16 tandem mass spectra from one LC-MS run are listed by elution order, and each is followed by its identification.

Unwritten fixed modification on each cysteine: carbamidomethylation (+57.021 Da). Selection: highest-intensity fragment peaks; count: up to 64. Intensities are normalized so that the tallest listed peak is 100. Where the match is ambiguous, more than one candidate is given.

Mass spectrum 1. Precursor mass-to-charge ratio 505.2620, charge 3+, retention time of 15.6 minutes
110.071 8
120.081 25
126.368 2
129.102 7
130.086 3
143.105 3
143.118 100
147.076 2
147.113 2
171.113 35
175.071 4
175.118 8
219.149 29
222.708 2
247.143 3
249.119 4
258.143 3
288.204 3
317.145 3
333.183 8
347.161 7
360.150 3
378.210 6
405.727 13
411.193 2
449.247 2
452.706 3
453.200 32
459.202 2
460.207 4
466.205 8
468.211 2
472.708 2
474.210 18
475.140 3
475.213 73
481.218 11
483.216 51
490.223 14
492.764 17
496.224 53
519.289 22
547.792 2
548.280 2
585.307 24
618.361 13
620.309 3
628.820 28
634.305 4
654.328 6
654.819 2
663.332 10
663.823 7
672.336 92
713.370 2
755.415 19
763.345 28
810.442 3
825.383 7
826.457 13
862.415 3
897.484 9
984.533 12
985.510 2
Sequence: AVSSGQSAAHVSVSAR
Est. probability: 0.99
Peak identities: y1 175.118 | y3 333.183 | y5 519.289 | y6 618.361 | y7 755.415 | y7++ 378.210 | y8 826.457 | y9 897.484 | y9++ 449.247 | y10 984.533 | y10++ 492.764 | y12++ 585.307 | y13++ 628.820 | y14++ 672.336 | b2 171.113 | b3 258.143 | y11-H2O++ 547.792 | y11-NH3++ 548.280 | y13-NH3++ 620.309 | y14-H2O++ 663.332 | y14-NH3++ 663.823 | y15-NH3++ 713.370 | a2 143.118 | SS-CO internal 147.076 | SS internal 175.071 | SSGQ internal 360.150 | imm. H 110.071

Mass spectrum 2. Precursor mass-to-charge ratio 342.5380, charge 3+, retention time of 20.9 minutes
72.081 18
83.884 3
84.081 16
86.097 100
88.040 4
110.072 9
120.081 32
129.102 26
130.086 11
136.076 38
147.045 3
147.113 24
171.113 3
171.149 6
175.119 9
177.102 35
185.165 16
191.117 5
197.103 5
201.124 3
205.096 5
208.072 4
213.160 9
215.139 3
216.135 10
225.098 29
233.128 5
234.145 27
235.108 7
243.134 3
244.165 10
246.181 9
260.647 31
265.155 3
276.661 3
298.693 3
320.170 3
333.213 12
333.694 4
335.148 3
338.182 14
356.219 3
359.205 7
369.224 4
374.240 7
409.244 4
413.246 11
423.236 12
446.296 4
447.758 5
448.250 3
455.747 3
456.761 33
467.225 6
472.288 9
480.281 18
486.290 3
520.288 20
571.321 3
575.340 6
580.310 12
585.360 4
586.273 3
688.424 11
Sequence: LSHLEIVSK
Est. probability: 0.99
Peak identities: y1 147.113 | y2 234.145 | y3 333.213 | y4 446.296 | y5 575.340 | y6 688.424 | y7++ 413.246 | y8++ 456.761 | b2 201.124 | b3 338.182 | b5 580.310 | y1-H2O 129.102 | y1-NH3 130.086 | y2-H2O 216.135 | y4-NH3++ 215.139 | y8-H2O++ 447.758 | y8-NH3++ 448.250 | b3-H2O 320.170 | IV-CO internal 185.165 | SH-CO internal 197.103 | IV internal 213.160 | SH internal 225.098 | LE internal 243.134 | LEI internal 356.219 | SHLE internal 467.225 | imm. V 72.081 | imm. K-NH3 84.081 | imm. L/I 86.097 | imm. H 110.072

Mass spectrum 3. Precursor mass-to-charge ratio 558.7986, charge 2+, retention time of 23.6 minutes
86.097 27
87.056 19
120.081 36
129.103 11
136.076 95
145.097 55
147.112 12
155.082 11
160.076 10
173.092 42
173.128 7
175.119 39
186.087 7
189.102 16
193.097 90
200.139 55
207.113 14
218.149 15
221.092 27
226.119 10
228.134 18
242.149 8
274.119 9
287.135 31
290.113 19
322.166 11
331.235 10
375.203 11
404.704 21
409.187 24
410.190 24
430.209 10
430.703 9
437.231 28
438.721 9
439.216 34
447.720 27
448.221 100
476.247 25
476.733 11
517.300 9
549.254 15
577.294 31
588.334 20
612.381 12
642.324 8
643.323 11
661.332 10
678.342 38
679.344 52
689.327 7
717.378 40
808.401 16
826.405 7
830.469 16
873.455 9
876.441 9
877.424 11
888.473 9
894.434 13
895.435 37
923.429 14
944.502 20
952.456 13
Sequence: TANIEAADIAK
Est. probability: 0.99
Peak identities: y1 147.112 | y2 218.149 | y3 331.235 | y5 517.300 | y6 588.334 | y7 717.378 | y8 830.469 | y9 944.502 | b2 173.092 | b3 287.135 | y1-H2O 129.103 | y2-H2O 200.139 | b2-H2O 155.082 | b10-H2O 952.456 | a2 145.097 | imm. L/I 86.097 | imm. N 87.056

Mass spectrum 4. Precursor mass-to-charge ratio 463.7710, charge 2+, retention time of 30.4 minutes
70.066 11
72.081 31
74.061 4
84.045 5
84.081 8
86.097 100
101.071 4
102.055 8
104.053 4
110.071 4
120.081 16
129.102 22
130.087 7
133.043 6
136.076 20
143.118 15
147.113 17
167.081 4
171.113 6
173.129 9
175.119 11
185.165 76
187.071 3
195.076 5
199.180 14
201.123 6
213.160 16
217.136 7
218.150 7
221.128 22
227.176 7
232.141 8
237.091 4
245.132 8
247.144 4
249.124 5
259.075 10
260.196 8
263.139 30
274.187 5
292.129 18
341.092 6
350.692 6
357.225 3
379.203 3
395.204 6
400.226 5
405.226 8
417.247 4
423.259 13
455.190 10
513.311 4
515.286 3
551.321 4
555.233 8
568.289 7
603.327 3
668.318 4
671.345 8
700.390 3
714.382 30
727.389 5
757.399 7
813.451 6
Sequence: LVYQYLK
Est. probability: 0.99
Peak identities: y1 147.113 | y2 260.196 | y3 423.259 | y4 551.321 | y5 714.382 | y6 813.451 | b2 213.160 | y1-H2O 129.102 | y1-NH3 130.087 | a2 185.165 | VY internal 263.139 | YQ internal 292.129 | YQY internal 455.190 | imm. V 72.081 | imm. Q-NH3 84.045 | imm. K-NH3 84.081 | imm. L/I 86.097 | imm. Q 101.071 | imm. Y 136.076

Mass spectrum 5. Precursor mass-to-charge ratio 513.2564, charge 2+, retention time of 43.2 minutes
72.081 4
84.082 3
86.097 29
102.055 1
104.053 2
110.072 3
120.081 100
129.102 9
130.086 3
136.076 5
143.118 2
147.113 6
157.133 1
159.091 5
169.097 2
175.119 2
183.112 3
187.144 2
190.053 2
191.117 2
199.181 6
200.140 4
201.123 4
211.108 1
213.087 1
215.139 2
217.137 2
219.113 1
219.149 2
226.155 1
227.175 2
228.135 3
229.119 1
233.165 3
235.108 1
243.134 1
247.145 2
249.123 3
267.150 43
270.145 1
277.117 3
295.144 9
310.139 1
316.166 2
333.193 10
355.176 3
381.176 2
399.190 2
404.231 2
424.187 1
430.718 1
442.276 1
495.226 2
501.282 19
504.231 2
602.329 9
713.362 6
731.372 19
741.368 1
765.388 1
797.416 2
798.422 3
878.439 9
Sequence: FFETPAWK
Est. probability: 0.99
Peak identities: y1 147.113 | y2 333.193 | y3 404.231 | y4 501.282 | y5 602.329 | y6 731.372 | y7 878.439 | b2 295.144 | b3 424.187 | y1-H2O 129.102 | y1-NH3 130.086 | y2-NH3 316.166 | y6-H2O 713.362 | y7-H2O++ 430.718 | a2 267.150 | PA internal 169.097 | FE-CO internal 249.123 | TPA internal 270.145 | FE internal 277.117 | PAW internal 355.176 | ETPA internal 399.190 | imm. K-NH3 84.082 | imm. E 102.055 | imm. F 120.081 | imm. W 159.091

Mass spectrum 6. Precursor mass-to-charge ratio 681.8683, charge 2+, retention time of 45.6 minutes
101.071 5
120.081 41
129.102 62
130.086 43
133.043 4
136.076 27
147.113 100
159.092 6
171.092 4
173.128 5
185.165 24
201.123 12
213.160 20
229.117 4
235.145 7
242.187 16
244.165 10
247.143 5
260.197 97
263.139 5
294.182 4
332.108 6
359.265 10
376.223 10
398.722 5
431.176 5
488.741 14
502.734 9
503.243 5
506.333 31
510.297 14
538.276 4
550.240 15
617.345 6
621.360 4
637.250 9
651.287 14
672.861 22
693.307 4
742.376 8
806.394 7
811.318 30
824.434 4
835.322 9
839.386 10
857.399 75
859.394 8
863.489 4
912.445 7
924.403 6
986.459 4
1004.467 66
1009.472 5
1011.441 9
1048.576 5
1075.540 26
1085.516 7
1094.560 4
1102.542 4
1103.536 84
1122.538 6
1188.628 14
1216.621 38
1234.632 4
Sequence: EVDRLEDFVLK
Est. probability: 0.99
Peak identities: y1 147.113 | y2 260.197 | y3 359.265 | y4 506.333 | y5 621.360 | y7 863.489 | y8++ 510.297 | y10++ 617.345 | b2 229.117 | b6 742.376 | b7 857.399 | b8 1004.467 | b8++ 502.734 | b9 1103.536 | b10 1216.621 | y1-H2O 129.102 | y1-NH3 130.086 | y2-H2O 242.187 | b7-H2O 839.386 | b8-H2O 986.459 | b9-H2O 1085.516 | a2 201.123 | a9 1075.540 | a10 1188.628 | parent-H2O++ 672.861 | VL-CO internal 185.165 | VL internal 213.160 | FV internal 247.143 | imm. F 120.081

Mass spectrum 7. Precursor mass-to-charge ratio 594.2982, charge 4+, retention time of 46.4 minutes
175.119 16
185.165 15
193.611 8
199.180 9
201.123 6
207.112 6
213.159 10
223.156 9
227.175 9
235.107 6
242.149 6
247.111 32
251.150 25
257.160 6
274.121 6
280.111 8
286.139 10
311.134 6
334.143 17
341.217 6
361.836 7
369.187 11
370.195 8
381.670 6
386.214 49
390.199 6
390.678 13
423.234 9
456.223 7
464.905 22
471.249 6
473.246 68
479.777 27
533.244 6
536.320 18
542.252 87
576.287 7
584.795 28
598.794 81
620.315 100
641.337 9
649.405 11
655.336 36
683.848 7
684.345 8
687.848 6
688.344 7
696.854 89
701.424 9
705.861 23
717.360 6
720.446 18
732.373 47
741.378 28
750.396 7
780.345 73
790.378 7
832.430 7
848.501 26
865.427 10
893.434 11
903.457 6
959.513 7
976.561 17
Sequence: HLHTLDHNDIITALCFSPNR
Est. probability: 0.99
Peak identities: y1 175.119 | y3 386.214 | y3++ 193.611 | y4 473.246 | y5 620.315 | y6 780.345 | y6++ 390.678 | y7 893.434 | b2 251.150 | b9++ 542.252 | b9+++ 361.836 | b10++ 598.794 | b11++ 655.336 | b12++ 705.861 | b13++ 741.378 | y3-NH3 369.187 | y4-NH3 456.223 | y6-H2O++ 381.670 | b3-H2O 370.195 | b4-H2O 471.249 | b9-H2O++ 533.244 | b12-H2O++ 696.854 | b13-H2O++ 732.373 | a2 223.156 | II-CO internal 199.180 | FS-CO internal 207.112 | II internal 227.175 | FS internal 235.107 | LC internal 274.121
Probably co-isolated: VLQQAIITFR [z=2] - b2 213.159 | b3 341.217 | y3 423.234 | y4 536.320 | y5 649.405 | y7 848.501 | y8 976.561

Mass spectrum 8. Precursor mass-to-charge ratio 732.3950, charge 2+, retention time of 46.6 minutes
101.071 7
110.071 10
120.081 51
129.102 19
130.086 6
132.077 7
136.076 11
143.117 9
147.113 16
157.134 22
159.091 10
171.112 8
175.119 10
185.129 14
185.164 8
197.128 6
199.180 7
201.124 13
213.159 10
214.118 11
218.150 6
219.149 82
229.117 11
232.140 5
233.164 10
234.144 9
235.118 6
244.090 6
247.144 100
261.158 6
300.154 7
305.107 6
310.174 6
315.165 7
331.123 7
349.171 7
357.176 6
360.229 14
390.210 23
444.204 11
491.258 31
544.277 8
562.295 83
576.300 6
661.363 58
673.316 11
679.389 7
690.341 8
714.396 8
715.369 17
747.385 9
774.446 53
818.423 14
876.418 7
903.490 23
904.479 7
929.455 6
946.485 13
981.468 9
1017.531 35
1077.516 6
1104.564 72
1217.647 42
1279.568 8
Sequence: VFLSNELVATGTGR
Est. probability: 0.99
Peak identities: y1 175.119 | y2 232.140 | y4 390.210 | y5 491.258 | y6 562.295 | y7 661.363 | y8 774.446 | y9 903.490 | y10 1017.531 | y11 1104.564 | y12 1217.647 | b2 247.144 | b3 360.229 | b6 690.341 | b5-NH3 544.277 | b6-NH3 673.316 | a2 219.149 | VA-CO internal 143.117 | VA internal 171.112 | LV-CO internal 185.164 | LS internal 201.124 | LV internal 213.159 | FL-CO internal 233.164 | FL internal 261.158 | LSN internal 315.165 | SNE internal 331.123 | NEL internal 357.176 | imm. F 120.081

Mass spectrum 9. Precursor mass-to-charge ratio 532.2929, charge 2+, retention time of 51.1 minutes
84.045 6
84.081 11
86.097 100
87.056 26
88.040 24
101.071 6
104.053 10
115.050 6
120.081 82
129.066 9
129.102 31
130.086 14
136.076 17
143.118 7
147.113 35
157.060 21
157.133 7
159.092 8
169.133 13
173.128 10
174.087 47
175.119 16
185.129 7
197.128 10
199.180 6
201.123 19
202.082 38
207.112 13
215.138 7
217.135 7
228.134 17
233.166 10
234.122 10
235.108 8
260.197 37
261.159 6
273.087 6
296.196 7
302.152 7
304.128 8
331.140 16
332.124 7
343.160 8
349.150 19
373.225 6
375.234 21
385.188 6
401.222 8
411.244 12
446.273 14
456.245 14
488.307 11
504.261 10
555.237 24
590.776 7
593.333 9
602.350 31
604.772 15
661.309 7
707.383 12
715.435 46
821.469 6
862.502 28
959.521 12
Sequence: NSFLNLDIK
Est. probability: 0.99
Peak identities: y1 147.113 | y2 260.197 | y4 488.307 | y5 602.350 | y6 715.435 | y7 862.502 | b2 202.082 | b3 349.150 | y1-H2O 129.102 | y1-NH3 130.086 | b3-H2O 331.140 | b3-NH3 332.124 | a1 87.056 | a2 174.087 | SF-CO internal 207.112 | LN internal 228.134 | FL-CO internal 233.166 | SF internal 235.108 | FL internal 261.159 | NLD internal 343.160 | LNLD internal 456.245 | imm. K-NH3 84.081 | imm. L/I 86.097 | imm. D 88.040 | imm. F 120.081

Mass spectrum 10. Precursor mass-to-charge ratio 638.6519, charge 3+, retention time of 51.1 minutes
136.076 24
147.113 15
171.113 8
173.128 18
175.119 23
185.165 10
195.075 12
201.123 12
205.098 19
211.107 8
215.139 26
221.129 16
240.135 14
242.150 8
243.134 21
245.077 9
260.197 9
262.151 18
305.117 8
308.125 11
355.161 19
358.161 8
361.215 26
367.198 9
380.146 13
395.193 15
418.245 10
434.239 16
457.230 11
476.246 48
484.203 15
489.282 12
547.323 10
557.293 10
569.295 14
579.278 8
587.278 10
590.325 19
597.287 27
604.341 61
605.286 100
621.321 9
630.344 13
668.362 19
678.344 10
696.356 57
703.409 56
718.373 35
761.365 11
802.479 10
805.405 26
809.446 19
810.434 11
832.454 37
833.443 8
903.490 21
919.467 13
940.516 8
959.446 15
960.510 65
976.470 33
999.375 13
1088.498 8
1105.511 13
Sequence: [-17.0265]-QKDELVIEGNSLEDVSR
Est. probability: 0.99
Peak identities: y1 175.119 | y2 262.151 | y3 361.215 | y4 476.246 | y5 605.286 | y6 718.373 | y7 805.405 | y9 976.470 | y10 1105.511 | b2 240.135 | b3 355.161 | b4 484.203 | b5 597.287 | b6 696.356 | b7 809.446 | y5-H2O 587.278 | y9-NH3 959.446 | b5-H2O 579.278 | b6-H2O 678.344 | a5 569.295 | a6 668.362 | SL-CO internal 173.128 | SL internal 201.123 | EL-CO internal 215.139 | EL internal 243.134 | DE internal 245.077 | DEL internal 358.161 | DELV internal 457.230

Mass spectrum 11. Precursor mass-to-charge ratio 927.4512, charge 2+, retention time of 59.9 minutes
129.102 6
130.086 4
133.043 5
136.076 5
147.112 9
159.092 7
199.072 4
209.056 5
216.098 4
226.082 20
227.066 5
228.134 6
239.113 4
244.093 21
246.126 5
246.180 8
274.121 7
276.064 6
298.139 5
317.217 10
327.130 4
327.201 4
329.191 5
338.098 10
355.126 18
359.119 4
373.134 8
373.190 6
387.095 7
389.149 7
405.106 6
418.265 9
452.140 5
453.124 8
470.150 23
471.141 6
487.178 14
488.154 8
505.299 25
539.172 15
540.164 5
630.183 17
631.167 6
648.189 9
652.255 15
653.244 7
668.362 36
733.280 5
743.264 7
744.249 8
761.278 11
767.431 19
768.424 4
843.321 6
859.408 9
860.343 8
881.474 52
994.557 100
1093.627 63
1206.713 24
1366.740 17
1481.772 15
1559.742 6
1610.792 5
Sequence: ENEDCLVLNVYSTAVK
Est. probability: 0.99
Peak identities: y1 147.112 | y2 246.180 | y3 317.217 | y4 418.265 | y5 505.299 | y6 668.362 | y7 767.431 | y8 881.474 | y9 994.557 | y10 1093.627 | y11 1206.713 | y12 1366.740 | y13 1481.772 | y14 1610.792 | b2 244.093 | b3 373.134 | b5 648.189 | b6 761.278 | b7 860.343 | y1-H2O 129.102 | y1-NH3 130.086 | b2-H2O 226.082 | b2-NH3 227.066 | b3-H2O 355.126 | b4-H2O 470.150 | b4-NH3 471.141 | b5-H2O 630.183 | b5-NH3 631.167 | b6-H2O 743.264 | b6-NH3 744.249 | b7-NH3 843.321 | a2 216.098 | a6 733.280 | LN internal 228.134 | CL-CO internal 246.126 | CL internal 274.121 | DC internal 276.064 | VLN internal 327.201 | NED internal 359.119 | CLV internal 373.190 | EDC-H2O internal 387.095 | DCL internal 389.149 | EDC internal 405.106 | imm. C(cam) 133.043 | imm. Y 136.076

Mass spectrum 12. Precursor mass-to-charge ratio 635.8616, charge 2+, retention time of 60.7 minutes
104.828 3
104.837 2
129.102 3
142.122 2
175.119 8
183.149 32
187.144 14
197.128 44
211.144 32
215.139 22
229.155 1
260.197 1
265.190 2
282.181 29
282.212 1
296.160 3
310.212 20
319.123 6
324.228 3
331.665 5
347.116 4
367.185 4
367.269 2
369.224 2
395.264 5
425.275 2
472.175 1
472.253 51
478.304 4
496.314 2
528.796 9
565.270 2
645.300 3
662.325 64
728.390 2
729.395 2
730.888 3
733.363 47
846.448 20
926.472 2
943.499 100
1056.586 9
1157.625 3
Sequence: ITLPLAPFNER
Est. probability: 0.99
Peak identities: y1 175.119 | y4 565.270 | y5 662.325 | y5++ 331.665 | y6 733.363 | y6++ 367.185 | y7 846.448 | y8 943.499 | y8++ 472.253 | y9 1056.586 | y9++ 528.796 | y10 1157.625 | b2 215.139 | b4 425.275 | y5-NH3 645.300 | y8-NH3 926.472 | b2-H2O 197.128 | b3-H2O 310.212 | a2 187.144 | LP-CO internal 183.149 | LP internal 211.144 | PLA internal 282.181 | LPL internal 324.228 | LPLA internal 395.264

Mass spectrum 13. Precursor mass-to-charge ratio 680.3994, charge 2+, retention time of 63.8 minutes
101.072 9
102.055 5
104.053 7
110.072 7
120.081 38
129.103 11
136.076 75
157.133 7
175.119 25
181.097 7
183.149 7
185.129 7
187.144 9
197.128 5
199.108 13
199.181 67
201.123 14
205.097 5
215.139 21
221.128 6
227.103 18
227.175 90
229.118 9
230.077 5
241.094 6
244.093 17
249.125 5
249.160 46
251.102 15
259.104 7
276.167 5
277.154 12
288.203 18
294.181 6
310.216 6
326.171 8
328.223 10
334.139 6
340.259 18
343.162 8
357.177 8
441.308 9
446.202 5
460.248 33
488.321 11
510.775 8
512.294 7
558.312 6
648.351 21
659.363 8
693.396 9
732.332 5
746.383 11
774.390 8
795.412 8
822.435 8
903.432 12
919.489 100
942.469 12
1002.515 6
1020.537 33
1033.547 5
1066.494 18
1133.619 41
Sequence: ILLTPEYIELR
Est. probability: 0.99
Peak identities: y1 175.119 | y2 288.203 | y5 693.396 | y6 822.435 | y7 919.489 | y7++ 460.248 | y8 1020.537 | y8++ 510.775 | y9 1133.619 | b2 227.175 | b3 340.259 | b4 441.308 | y9-H2O++ 558.312 | a2 199.181 | TP-H2O internal 181.097 | LT-CO internal 187.144 | LT-H2O internal 197.128 | TP internal 199.108 | LT internal 215.139 | PE internal 227.103 | YI-CO internal 249.160 | YI internal 277.154 | LLT internal 328.223 | imm. E 102.055 | imm. Y 136.076

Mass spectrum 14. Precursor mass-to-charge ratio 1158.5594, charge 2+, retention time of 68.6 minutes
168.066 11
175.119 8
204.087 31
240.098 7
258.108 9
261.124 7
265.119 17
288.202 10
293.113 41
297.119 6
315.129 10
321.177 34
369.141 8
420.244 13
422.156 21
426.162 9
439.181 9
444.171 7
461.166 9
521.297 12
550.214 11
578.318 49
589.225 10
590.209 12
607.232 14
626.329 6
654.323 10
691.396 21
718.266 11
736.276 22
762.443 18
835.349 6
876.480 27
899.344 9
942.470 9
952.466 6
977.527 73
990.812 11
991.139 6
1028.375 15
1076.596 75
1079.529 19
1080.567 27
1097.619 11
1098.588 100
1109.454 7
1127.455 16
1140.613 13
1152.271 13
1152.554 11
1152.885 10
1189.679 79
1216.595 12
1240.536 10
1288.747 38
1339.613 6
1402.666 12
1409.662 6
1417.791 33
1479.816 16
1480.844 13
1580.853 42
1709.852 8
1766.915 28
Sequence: YEEQGEYEVIVTNALGTVSSK
Est. probability: 0.90
Peak identities: y3 321.177 | y4 420.244 | y5 521.297 | y6 578.318 | y7 691.396 | y9 876.480 | y10 977.527 | y11 1076.596 | y12 1189.679 | y13 1288.747 | y14 1417.791 | y15 1580.853 | y17 1766.915 | b2 293.113 | b3 422.156 | b4 550.214 | b5 607.232 | b6 736.276 | b7 899.344 | b8 1028.375 | b9 1127.455 | b10 1240.536 | b11 1339.613 | b5-H2O 589.225 | b5-NH3 590.209 | b6-H2O 718.266 | a2 265.119 | EQ-H2O internal 240.098 | EQ internal 258.108 | EQG-H2O internal 297.119 | EQG internal 315.129 | EEQG internal 444.171

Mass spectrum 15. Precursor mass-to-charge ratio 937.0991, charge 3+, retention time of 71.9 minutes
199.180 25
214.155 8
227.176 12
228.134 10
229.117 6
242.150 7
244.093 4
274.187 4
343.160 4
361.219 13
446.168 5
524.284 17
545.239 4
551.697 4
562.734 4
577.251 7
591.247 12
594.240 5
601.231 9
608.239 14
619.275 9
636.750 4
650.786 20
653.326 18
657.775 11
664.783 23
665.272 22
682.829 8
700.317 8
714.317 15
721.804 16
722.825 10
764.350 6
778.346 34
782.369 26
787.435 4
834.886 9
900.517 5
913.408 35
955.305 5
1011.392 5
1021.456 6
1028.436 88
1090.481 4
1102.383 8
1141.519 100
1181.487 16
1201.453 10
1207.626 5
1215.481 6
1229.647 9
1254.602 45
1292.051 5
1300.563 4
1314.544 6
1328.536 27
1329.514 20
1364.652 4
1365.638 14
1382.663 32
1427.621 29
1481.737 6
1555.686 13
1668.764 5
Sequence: IIGPSGHEDDCFVQIIDMEEYSVR
Est. probability: 0.99
Peak identities: y2 274.187 | y3 361.219 | y4 524.284 | y5 653.326 | y6 782.369 | y7 913.408 | y8 1028.436 | y9 1141.519 | y10 1254.602 | y11 1382.663 | y12 1481.737 | y22++ 1292.051 | b2 227.176 | b10 1021.456 | b11 1181.487 | b11++ 591.247 | b12++ 664.783 | b13 1427.621 | b13++ 714.317 | b14 1555.686 | b14++ 778.346 | b15 1668.764 | b15++ 834.886 | y6-H2O 764.350 | y11-H2O 1364.652 | y11-NH3 1365.638 | y11-H2O++ 682.829 | a2 199.180 | QI-CO internal 214.155 | VQ internal 228.134 | ID internal 229.117 | QI internal 242.150

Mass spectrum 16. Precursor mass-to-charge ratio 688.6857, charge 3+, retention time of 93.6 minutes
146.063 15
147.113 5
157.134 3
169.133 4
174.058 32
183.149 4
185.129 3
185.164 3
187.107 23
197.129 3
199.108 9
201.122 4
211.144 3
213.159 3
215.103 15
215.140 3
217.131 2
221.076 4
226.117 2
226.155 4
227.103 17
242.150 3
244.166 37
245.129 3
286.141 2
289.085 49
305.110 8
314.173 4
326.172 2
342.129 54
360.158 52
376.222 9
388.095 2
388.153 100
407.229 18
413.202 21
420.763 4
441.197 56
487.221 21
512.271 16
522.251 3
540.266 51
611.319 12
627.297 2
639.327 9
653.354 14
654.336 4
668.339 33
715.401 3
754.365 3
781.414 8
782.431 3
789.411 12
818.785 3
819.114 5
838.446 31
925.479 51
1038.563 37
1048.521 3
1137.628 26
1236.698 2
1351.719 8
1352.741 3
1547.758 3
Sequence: [+42.0106]-MDVVPEDVVISGIGGFYPK
Est. probability: 0.99
Peak identities: y1 147.113 | y2 244.166 | y3 407.229 | y5 611.319 | y6 668.339 | y8 838.446 | y9 925.479 | y10 1038.563 | y11 1137.628 | y12 1236.698 | y13 1351.719 | y15++ 789.411 | b1 174.058 | b2 289.085 | b3 388.153 | b4 487.221 | y2-H2O 226.155 | a1 146.063 | a3 360.158 | VP-CO internal 169.133 | VI-CO internal 185.164 | DV-CO internal 187.107 | VP internal 197.129 | PE-CO internal 199.108 | IS internal 201.122 | VI internal 213.159 | DV internal 215.103 | PE internal 227.103 | DVV internal 314.173 | VPE internal 326.172 | PED internal 342.129 | VPED internal 441.197 | PEDVV internal 540.266 | PEDVVI internal 653.354

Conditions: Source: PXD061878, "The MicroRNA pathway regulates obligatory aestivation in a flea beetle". Sample: Psylliodes chrysocephalus. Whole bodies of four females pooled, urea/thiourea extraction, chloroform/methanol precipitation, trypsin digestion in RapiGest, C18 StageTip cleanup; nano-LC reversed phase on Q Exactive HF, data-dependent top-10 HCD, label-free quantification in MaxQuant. Sample conditions: material: whole body, adult females (pool of 4). Digestion: trypsin. The fragmentation method was HCD.